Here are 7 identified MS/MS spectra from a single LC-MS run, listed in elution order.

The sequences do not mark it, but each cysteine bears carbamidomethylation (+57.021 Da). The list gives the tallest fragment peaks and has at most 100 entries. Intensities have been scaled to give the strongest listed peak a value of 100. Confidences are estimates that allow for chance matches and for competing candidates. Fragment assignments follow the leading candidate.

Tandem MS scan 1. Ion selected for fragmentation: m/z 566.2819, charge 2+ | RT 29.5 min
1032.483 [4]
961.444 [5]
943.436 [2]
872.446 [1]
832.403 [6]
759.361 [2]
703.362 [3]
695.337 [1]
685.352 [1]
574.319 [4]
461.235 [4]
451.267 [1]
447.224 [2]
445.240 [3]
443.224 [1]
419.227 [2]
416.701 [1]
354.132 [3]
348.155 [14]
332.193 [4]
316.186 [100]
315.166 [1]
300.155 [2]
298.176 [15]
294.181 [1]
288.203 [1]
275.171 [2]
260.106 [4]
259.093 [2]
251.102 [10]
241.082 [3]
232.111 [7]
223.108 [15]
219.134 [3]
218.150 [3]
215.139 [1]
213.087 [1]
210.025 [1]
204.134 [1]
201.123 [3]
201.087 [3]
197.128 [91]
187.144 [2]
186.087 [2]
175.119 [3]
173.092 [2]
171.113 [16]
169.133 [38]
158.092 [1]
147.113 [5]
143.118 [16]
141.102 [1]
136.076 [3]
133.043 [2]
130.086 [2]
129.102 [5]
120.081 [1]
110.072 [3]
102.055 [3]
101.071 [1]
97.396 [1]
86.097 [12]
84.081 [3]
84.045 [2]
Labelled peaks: 84.045 immonium E-H2O | 84.081 immonium K-NH3 | 86.097 immonium L/I | 102.055 immonium E | 129.102 y1-H2O | 130.086 y1-NH3 | 143.118 a2 | 147.113 y1 | 171.113 b2 | 201.123 y2-NH3 | 218.150 y2 | 300.155 b3 | 315.166 y3-NH3 | 332.193 y3 | 416.701 y7++ | 443.224 y4-H2O | 461.235 y4 | 574.319 y5 | 685.352 y6-H2O | 703.362 y6 | 832.403 y7 | 943.436 y8-H2O | 961.444 y8 | 1032.483 y9
ID: VAEEELENAK
Confidence: firm
Alternatives: none
Matched intensity: 23%; From protein: Tropomyosin (PLOB_00009752, A0ABN8QWQ1)

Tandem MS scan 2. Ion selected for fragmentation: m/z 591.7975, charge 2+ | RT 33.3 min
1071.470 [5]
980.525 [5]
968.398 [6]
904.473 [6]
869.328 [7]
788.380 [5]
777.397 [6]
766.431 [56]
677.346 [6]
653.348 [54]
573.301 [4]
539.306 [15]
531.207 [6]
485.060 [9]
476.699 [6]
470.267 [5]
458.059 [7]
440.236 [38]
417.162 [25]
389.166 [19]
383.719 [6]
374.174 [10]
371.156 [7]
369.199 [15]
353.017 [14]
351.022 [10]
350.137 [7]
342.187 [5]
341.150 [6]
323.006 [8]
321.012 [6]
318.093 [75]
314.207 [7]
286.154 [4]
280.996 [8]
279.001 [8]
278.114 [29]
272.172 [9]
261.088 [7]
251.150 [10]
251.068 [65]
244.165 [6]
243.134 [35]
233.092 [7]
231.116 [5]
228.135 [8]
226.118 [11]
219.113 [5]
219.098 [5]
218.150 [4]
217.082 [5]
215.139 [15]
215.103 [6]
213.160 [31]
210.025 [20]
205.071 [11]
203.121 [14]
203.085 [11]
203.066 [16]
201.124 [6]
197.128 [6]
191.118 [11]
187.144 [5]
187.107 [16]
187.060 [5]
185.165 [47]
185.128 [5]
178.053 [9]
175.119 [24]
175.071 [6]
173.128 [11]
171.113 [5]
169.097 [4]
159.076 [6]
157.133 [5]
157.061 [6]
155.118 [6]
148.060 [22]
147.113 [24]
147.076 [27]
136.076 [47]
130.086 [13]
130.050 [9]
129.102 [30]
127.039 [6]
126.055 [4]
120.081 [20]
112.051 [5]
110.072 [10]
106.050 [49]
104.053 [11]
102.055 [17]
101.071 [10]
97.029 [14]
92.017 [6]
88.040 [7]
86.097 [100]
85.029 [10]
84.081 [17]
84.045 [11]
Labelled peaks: 86.097 immonium L/I | 88.040 immonium D | 110.072 immonium H | 175.071 a2 | 175.119 y1 | 203.066 b2 | 228.135 int(VAG) | 318.093 b3 | 369.199 y3 | 383.719 y7++ | 389.166 a4 | 417.162 b4 | 440.236 y4 | 539.306 y5 | 653.348 y6 | 766.431 y7 | 980.525 y9
ID: SDDVINVAGHR
Confidence: firm
Alternatives: none
Matched intensity: 32%; From protein: Acyl-CoA synthetase short-chain family member 3, mitochondrial (PLOB_00035979, A0ABN8P410)

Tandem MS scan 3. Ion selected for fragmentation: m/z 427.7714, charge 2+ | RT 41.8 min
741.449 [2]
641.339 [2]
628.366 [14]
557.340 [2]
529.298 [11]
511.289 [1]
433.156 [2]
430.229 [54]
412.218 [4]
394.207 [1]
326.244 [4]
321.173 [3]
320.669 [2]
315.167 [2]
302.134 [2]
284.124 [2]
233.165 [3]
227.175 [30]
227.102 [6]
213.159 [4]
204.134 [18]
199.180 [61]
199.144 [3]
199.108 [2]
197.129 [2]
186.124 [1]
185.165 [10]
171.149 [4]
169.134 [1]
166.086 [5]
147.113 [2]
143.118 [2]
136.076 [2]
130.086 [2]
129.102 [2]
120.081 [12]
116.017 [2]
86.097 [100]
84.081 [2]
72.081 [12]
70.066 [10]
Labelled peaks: 70.066 immonium P | 72.081 immonium V | 84.081 immonium K-NH3 | 86.097 immonium L/I | 129.102 y1-H2O | 130.086 y1-NH3 | 147.113 y1 | 169.134 int(VP-CO) | 171.149 int(VV-CO) | 185.165 int(LV-CO) | 186.124 y2-H2O | 197.129 int(VP) | 199.108 int(PE-CO) | 199.144 int(VV) | 199.180 a2 | 204.134 y2 | 213.159 int(LV) | 227.102 int(PE) | 227.175 b2 | 284.124 int(PEG) | 315.167 y3-H2O | 326.244 b3 | 412.218 y4-H2O | 430.229 y4 | 511.289 y5-H2O | 529.298 y5 | 628.366 y6 | 741.449 y7
ID: LLVVPEGK
Confidence: firm
Alternatives: none
Matched intensity: 90%

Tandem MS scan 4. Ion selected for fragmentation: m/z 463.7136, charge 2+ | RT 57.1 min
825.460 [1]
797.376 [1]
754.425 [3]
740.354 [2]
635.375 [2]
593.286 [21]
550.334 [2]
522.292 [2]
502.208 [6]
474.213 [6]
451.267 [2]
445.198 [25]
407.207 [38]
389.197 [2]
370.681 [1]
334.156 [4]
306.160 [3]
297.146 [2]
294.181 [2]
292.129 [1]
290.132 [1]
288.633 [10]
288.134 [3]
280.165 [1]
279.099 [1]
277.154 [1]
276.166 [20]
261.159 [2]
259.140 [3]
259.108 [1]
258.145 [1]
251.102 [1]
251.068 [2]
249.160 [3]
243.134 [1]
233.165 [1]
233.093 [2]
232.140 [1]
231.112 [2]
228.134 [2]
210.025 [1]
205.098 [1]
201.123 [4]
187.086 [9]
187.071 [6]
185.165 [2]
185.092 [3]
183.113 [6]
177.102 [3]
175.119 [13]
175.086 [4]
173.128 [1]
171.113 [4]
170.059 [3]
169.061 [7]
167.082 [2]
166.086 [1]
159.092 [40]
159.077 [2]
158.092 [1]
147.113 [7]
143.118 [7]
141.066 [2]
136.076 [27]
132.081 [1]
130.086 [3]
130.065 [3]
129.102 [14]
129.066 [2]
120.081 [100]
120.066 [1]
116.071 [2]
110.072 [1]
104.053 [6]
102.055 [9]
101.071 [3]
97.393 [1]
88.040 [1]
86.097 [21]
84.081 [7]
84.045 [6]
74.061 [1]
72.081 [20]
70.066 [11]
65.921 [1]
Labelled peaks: 74.061 immonium T | 84.045 immonium E-H2O | 102.055 a1 | 104.053 immonium M | 120.081 immonium F | 158.092 y1-NH3 | 159.077 a2 | 159.092 immonium W | 169.061 b2-H2O | 175.119 y1 | 177.102 int(GF-CO) | 187.071 b2 | 205.098 int(GF) | 233.093 int(MT) | 259.140 y2-NH3 | 276.166 y2 | 288.633 y4-NH3++ | 297.146 y4++ | 306.160 int(FW-CO) | 334.156 int(FW) | 370.681 y5++ | 389.197 y3-H2O | 407.207 y3 | 502.208 b4-H2O | 593.286 y4 | 740.354 y5 | 797.376 y6
ID: EGFWMTR
Confidence: firm
Alternatives: none
Matched intensity: 56%; From protein: Actin-related protein 2 (PLOB_00045793, A0ABN8N0P4)

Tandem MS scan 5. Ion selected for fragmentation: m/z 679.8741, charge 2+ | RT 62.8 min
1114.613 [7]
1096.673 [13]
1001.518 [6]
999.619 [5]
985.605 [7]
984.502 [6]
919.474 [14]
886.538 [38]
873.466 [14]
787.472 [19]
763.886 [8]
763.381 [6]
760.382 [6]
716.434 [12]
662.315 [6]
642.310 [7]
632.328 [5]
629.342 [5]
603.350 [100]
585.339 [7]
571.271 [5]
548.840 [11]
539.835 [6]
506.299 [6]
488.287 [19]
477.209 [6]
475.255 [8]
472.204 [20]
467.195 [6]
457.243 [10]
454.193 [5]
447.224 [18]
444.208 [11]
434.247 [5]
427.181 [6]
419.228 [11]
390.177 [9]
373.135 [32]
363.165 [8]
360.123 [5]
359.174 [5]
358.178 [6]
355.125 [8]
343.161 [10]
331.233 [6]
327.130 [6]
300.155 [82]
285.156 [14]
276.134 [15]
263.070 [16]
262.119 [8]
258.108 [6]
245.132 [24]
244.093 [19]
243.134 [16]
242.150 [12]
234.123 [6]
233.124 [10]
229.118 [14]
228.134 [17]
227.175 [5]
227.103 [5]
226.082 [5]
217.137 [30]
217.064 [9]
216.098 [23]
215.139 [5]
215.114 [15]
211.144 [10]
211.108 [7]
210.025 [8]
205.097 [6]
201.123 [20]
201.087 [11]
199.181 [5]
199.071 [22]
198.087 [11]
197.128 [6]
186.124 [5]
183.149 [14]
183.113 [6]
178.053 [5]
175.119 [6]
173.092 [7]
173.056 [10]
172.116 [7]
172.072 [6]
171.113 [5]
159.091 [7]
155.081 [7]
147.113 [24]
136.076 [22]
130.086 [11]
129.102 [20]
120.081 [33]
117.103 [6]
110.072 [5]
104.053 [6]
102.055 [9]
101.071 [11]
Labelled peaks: 101.071 immonium Q | 102.055 immonium E | 104.053 immonium M | 129.102 y1-H2O | 130.086 y1-NH3 | 147.113 y1 | 217.137 a2 | 245.132 b2 | 632.328 y5 | 760.382 y6 | 873.466 y7 | 984.502 y8-NH3 | 1001.518 y8 | 1114.613 y9
ID: MLLQLQEDLQK
Confidence: good
Alternatives: none
Matched intensity: 15%; From protein: FERM domain-containing protein (PLOB_00032309, A0ABN8NYM4)

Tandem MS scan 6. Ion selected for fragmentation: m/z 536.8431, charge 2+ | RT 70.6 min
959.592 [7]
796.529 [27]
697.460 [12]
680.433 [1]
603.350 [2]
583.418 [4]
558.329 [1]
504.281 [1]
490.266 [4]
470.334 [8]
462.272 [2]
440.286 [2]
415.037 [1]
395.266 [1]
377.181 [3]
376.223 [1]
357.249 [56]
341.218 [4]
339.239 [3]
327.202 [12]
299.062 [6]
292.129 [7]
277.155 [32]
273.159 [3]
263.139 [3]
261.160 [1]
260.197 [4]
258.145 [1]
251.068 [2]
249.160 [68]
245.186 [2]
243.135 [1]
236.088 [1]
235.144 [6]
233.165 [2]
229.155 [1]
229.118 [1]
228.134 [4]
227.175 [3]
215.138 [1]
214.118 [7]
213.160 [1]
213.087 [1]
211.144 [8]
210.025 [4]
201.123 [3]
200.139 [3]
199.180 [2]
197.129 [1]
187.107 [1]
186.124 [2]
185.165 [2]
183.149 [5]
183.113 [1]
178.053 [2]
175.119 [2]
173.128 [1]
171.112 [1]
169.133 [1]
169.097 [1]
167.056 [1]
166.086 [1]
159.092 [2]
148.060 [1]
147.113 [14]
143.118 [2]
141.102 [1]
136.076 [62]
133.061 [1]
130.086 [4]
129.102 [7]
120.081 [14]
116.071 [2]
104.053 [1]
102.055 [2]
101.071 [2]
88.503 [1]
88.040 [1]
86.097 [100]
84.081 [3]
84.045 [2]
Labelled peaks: 84.081 immonium K-NH3 | 86.097 immonium L/I | 129.102 y1-H2O | 130.086 y1-NH3 | 136.076 immonium Y | 147.113 y1 | 183.149 int(LP-CO) | 186.124 int(VN-CO) | 199.180 int(LL-CO) | 200.139 int(NL-CO) | 211.144 int(LP) | 214.118 int(VN) | 227.175 int(LL) | 228.134 int(NL) | 235.144 int(YV-CO) | 249.160 a2 | 260.197 y2 | 263.139 int(YV) | 277.155 b2 | 327.202 int(VNL) | 339.239 y3-H2O | 341.218 int(NLL) | 357.249 y3 | 376.223 b3 | 377.181 int(YVN) | 440.286 int(VNLL) | 462.272 a4 | 470.334 y4 | 490.266 b4 | 583.418 y5 | 603.350 b5 | 680.433 y6-NH3 | 697.460 y6 | 796.529 y7 | 959.592 y8
ID: IYVNLLPLK
Confidence: firm
Alternatives: none
Matched intensity: 84%; From protein: Uncharacterized protein (PLOB_00015149, A0ABN8RA33)

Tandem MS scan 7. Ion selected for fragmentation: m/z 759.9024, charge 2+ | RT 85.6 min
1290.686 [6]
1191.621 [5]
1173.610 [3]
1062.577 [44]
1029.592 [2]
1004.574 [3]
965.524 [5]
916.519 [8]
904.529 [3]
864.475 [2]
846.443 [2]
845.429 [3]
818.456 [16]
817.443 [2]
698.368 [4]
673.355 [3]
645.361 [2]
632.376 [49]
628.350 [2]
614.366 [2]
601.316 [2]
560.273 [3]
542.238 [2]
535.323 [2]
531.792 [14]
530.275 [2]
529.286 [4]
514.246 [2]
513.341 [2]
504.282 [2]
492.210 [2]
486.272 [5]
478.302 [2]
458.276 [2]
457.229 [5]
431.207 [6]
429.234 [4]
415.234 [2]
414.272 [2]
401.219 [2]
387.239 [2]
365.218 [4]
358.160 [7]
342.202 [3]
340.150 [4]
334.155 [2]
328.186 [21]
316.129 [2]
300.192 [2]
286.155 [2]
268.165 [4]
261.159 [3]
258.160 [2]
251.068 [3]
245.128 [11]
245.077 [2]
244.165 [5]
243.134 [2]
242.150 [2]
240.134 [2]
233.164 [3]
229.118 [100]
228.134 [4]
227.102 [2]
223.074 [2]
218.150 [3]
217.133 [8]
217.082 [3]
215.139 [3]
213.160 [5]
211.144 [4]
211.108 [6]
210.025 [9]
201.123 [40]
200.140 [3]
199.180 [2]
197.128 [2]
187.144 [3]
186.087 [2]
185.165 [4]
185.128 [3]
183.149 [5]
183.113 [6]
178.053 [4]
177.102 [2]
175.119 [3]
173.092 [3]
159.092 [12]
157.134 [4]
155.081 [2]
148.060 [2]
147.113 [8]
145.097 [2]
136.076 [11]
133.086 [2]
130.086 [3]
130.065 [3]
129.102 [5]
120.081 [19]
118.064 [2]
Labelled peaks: 120.081 immonium F | 129.102 y1-H2O | 130.086 y1-NH3 | 147.113 y1 | 155.081 int(PG) | 159.092 immonium W | 200.140 y2-H2O | 201.123 a2 | 211.108 b2-H2O | 217.133 int(PF-CO) | 218.150 y2 | 227.102 int(EP) | 229.118 b2 | 233.164 int(LF-CO) | 245.128 int(PF) | 261.159 int(LF) | 268.165 int(PGL) | 300.192 a3 | 328.186 b3 | 334.155 int(FW) | 340.150 int(EVE-H2O) | 358.160 int(EVE) | 365.218 y3 | 401.219 y7-NH3++ | 415.234 int(PGLF) | 429.234 a4 | 431.207 int(PFW) | 457.229 b4 | 478.302 y4 | 486.272 int(PGLFA) | 531.792 y9++ | 535.323 y5 | 632.376 y6 | 698.368 int(PFWPGL) | 818.456 y7 | 965.524 y8 | 1062.577 y9 | 1173.610 y10-H2O | 1191.621 y10 | 1290.686 y11
ID: VEVEPFWPGLFAK
Confidence: firm
Alternatives: none
Matched intensity: 72%; From protein: Large ribosomal subunit protein P1 (PLOB_00014568, A0ABN8R8D4)

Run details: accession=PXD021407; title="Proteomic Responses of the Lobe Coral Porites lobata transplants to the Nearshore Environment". Organism: Porites lobata. Reciprocal transplant experiment with lobe coral colonies from a polluted nearshore site and a less polluted offshore site, testing whether the populations are locally adapted. Fragments of three colonies per population were back- or cross-transplanted for 30 days (4 origin-by-site treatments) and the coral host proteome was compared. Experimental condition: material: coral fragment; extract: host S9 post-mitochondrial protein fraction, tryptic digest. Digestion protease: trypsin. The mass spectrometer used was Q Exactive, with HCD as the fragmentation method.